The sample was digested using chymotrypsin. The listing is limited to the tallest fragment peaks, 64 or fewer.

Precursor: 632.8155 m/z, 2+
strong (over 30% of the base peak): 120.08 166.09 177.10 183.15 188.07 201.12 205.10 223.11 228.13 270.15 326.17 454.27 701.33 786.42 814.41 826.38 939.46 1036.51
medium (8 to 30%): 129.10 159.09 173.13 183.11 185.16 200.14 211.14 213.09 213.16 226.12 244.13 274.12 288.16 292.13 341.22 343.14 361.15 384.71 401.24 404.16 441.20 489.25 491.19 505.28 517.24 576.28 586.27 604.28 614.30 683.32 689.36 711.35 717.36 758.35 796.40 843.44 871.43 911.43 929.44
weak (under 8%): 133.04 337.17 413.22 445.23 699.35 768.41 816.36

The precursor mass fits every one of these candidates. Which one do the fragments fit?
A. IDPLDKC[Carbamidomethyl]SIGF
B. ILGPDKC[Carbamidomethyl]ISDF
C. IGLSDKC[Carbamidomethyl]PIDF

Select A (IDPLDKC[Carbamidomethyl]SIGF).

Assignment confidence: very strong, 99%
Fragment annotation:
166.09  y1
223.11  y2
711.35  y6
826.38  y7
939.46  y8
1036.51  y9
326.17  b3
929.44  b8
205.10  y2-H2O
911.43  b8-H2O
201.12  a2
343.14  C[Carbamidomethyl]SI-H2O internal
361.15  C[Carbamidomethyl]SI internal
404.16  DKC[Carbamidomethyl] internal
441.20  DPLD internal
454.27  PLDK internal
489.25  KC[Carbamidomethyl]SI internal
491.19  DKC[Carbamidomethyl]S internal
517.24  LDKC[Carbamidomethyl] internal
614.30  PLDKC[Carbamidomethyl] internal
701.33  PLDKC[Carbamidomethyl]S internal
120.08  Imm-F
133.04  Imm-C(cam)